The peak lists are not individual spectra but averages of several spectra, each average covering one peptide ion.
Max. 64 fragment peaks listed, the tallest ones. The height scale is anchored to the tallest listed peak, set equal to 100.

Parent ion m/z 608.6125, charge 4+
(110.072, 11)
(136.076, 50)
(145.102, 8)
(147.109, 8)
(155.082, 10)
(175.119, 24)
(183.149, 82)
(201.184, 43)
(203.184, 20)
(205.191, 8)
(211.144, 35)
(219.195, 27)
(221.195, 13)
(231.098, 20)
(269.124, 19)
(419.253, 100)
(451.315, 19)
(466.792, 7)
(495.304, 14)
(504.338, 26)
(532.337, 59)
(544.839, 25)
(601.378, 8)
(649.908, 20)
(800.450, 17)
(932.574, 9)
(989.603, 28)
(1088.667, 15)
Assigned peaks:
175.119  y1
932.574  y5
466.792  y5²⁺
989.603  y6
495.304  y6²⁺
1088.667  y7
544.839  y7²⁺
601.378  y8²⁺
649.908  y9²⁺
419.253  b1
532.337  b2
800.450  b5
504.338  a2
155.082  int(PG)
183.149  int(IP-CO)
211.144  int(IP)
269.124  int(PGN)
136.076  imm(Y)
Peptide: [+304.2054]-NIPGNYGLPIVGPIK[+304.2054]DR 0.99
Molecular formula: C97[13C]14H183N29[15N]2O29
Calculated monoisotopic mass: 2430.4208 Da
Intensity explained: 76%
Protein match: Allene oxide synthase, chloroplastic (CYP74A, Q96242)
Organism: Arabidopsis thaliana
Residues the ladder does not order: P3-N5, Y6-L8, P13-D16

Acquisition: Species: Arabidopsis thaliana. Fragmentation: HCD.